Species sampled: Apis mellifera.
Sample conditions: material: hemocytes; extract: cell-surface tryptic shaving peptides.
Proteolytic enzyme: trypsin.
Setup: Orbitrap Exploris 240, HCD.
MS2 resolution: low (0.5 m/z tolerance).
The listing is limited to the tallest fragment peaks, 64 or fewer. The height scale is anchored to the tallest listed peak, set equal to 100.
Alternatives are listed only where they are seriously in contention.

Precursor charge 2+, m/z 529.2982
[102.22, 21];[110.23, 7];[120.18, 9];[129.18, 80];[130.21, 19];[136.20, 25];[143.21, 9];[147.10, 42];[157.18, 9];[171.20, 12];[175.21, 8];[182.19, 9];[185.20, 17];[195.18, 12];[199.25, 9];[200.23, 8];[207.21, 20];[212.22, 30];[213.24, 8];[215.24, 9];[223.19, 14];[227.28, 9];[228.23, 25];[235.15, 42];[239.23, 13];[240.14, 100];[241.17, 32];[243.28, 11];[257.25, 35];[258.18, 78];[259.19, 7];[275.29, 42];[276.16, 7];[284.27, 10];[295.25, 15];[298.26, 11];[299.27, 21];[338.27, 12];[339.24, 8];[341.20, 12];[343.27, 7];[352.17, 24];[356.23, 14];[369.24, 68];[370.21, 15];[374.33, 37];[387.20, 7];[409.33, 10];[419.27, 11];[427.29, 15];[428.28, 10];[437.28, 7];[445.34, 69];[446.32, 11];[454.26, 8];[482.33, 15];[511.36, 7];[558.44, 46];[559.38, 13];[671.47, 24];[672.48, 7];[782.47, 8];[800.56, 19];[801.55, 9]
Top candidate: EQELLAVQK (secure, 99%)
Modifications: none
Calculated mass: 1056.5815 Da
Mass error: +0.3 ppm
Explained intensity: 55%
From protein: Zinc finger RNA-binding protein isoform X1 (552046, A0A7M7GMW9)
Position in protein: 585-593
Taxon: Apis mellifera
Observed mass: 1056.582 Da
Interpreted peaks: y1-H2O (129.18); y1 (147.10); y4²⁺ (223.19); b2-H2O (240.14); y2-H2O (257.25); b2 (258.18); y2 (275.29); y3-H2O (356.23); b3-H2O (369.24); y3 (374.33); b3 (387.20); y4 (445.34); y4+i (446.32); b4-H2O (482.33); y5 (558.44); y5+i (559.38); y6 (671.47); y6+i (672.48); y7 (800.56); y7+i (801.55)